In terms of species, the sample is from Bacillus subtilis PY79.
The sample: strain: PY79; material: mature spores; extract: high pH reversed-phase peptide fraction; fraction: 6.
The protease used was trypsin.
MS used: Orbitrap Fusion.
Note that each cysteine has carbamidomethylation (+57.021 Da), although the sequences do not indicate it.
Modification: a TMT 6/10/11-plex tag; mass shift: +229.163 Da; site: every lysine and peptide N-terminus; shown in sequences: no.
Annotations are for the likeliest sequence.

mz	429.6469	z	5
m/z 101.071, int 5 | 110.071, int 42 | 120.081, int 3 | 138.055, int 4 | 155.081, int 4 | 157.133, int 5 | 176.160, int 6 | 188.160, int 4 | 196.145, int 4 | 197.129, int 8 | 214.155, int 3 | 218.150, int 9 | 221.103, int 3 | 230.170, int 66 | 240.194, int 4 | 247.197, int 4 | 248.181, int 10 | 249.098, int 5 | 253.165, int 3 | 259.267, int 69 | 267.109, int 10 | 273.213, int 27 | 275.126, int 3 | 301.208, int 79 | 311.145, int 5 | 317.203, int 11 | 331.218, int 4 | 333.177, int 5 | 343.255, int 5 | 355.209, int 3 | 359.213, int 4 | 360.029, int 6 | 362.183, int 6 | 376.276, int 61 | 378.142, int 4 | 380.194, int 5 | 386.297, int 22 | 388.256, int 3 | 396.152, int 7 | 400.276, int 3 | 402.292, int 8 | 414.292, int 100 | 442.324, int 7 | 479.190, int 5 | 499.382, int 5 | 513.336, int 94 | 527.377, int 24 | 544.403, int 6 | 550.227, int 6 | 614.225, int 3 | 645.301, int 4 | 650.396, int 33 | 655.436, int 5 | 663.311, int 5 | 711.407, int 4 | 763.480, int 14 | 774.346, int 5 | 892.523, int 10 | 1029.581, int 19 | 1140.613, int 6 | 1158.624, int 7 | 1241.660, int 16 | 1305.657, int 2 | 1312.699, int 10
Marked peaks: 376.276 -> y1 +K | 513.336 -> y2 +H | 650.396 -> y3 +H | 763.480 -> y4 +I | 892.523 -> y5 +E | 1029.581 -> y6 +H | 1158.624 -> y7 +E | 1305.657 -> y8 +M[Oxidation] | 301.208 -> b1 +A | 414.292 -> b2 +L | 527.377 -> b3 +L | 655.436 -> b4 +Q | 1140.613 -> y7-H2O | 1241.660 -> y8-CH4SO | 1312.699 -> y9-CH4SO | 273.213 -> a1 | 386.297 -> a2 | 499.382 -> a3 | 249.098 -> EH-H2O internal | 267.109 -> EH internal | 275.126 -> HH internal | 362.183 -> HEI-H2O internal | 378.142 -> EHE-H2O internal | 380.194 -> HEI internal | 396.152 -> EHE internal | 101.071 -> imm. Q | 110.071 -> imm. H | 230.170 -> cleaved tag
Best candidate: ALLQLAM[Oxidation]EHEIHHK (high)
Chemical formula: C90[13C]8H160N24[15N]2O25S; Theoretical neutral mass: 2143.1978 Da; Precursor error: +0.2 ppm; Matched intensity: 74%; Bonds covered: 12 of 13; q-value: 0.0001; Protein: Uncharacterized protein YjoA (yjoA, O34334); Protein positions: 119-132